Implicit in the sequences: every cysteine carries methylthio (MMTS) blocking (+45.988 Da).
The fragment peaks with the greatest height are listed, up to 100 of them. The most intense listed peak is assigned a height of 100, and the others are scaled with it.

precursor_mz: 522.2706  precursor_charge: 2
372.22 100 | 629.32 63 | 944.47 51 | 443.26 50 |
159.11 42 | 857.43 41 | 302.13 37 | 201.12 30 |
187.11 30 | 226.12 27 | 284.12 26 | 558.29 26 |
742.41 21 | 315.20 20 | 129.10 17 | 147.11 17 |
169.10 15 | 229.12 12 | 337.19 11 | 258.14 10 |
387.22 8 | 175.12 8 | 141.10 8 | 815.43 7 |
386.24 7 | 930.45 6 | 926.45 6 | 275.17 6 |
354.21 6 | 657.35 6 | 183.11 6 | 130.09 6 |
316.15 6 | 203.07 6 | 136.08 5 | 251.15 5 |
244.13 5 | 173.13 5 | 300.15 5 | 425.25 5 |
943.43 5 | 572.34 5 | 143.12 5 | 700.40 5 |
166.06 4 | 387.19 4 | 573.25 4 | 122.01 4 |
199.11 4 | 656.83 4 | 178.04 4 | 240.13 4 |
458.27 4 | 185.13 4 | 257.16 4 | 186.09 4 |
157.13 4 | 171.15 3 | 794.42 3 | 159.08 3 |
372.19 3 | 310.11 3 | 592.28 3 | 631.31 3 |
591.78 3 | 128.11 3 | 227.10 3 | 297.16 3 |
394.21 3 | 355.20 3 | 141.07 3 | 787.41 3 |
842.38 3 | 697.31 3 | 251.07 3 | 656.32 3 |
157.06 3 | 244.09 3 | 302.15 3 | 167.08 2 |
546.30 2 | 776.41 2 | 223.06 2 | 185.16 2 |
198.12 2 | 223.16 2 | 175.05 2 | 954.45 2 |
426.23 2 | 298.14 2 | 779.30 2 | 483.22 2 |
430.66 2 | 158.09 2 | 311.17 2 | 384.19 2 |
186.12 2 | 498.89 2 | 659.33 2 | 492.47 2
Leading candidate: VSDIADAPQK
Posterior probability: 99%
Alternatives: none
PTMs: none
Elemental formula: C44H74N12O17
Share of listed intensity explained: 73%
Bonds covered: 9 of 9
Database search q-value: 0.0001
Protein: RRM domain-containing protein (AXG93_203s1170, A0A176VK52)
Location: 292-301
Species: Marchantia polymorpha
Measured neutral mass: 1042.527 Da
Peaks accounted for: 147.11 is y1 | 275.17 is y2 | 372.22 is y3 | 443.26 is y4 | 558.29 is y5 | 629.32 is y6 | 742.41 is y7 | 857.43 is y8 | 944.47 is y9 | 187.11 is b2 | 302.13 is b3 | 129.10 is y1-H2O | 130.09 is y1-NH3 | 257.16 is y2-H2O | 258.14 is y2-NH3 | 354.21 is y3-H2O | 355.20 is y3-NH3 | 425.25 is y4-H2O | 426.23 is y4-NH3 | 926.45 is y9-H2O | 169.10 is b2-H2O | 284.12 is b3-H2O | 159.11 is a2 | 157.13 is internal IA-CO | 185.13 is internal IA | 198.12 is internal PQ-CO | 201.12 is internal DI-CO | 203.07 is internal SD | 226.12 is internal PQ | 229.12 is internal DI | 297.16 is internal APQ | 298.14 is internal SDI-H2O | 300.15 is internal DIA | 316.15 is internal SDI | 387.19 is internal SDIA

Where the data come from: Material from Marchantia polymorpha was analysed. Proteolytic enzyme: trypsin. The instrument in this experiment was Orbitrap Exploris 480; ions were fragmented by HCD.